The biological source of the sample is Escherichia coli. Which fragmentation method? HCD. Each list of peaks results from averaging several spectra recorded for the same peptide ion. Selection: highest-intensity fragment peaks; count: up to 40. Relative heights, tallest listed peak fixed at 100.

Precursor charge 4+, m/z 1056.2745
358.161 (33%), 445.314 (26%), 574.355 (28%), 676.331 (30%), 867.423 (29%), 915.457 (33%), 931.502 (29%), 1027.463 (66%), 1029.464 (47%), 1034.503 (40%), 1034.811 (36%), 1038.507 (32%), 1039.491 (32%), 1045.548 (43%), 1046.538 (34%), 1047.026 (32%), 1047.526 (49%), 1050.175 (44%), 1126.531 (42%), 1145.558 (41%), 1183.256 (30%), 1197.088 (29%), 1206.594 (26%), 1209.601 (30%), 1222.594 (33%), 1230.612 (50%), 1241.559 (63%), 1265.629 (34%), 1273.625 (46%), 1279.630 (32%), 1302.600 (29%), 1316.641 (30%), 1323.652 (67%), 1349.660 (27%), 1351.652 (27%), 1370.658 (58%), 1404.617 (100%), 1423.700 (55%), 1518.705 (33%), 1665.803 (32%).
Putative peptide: IGSFEAALLAYVDRDHAPLM[+15.9949]QEINQTGGYNDEIEGKLK
Estimated probability: 90%
Runners-up: none
PTMs: oxidation on M20
Molecular formula: C185H289N49O62S
Calculated mass: 4221.0688 Da
From protein: ATP synthase subunit alpha (atpA, P0ABB0)
Residues: 464-501
Species: Escherichia coli
Order not fixed by the main ion series: I1-A6, L8-A17, P18-E22, N24-Q25, T26-G27, G28-Y29, D31-I33, G35-K38
Annotation:
- 358.161: int. DEI
- 445.314: y4
- 574.355: y5
- 676.331: b7
- 915.457: b17²⁺
- 931.502: y8
- 1045.548: y9
- 1046.538: y9 iso1
- 1197.088: y21²⁺
- 1206.594: y32³⁺
- 1222.594: b22²⁺
- 1265.629: y11
- 1423.700: y13
- 1665.803: y15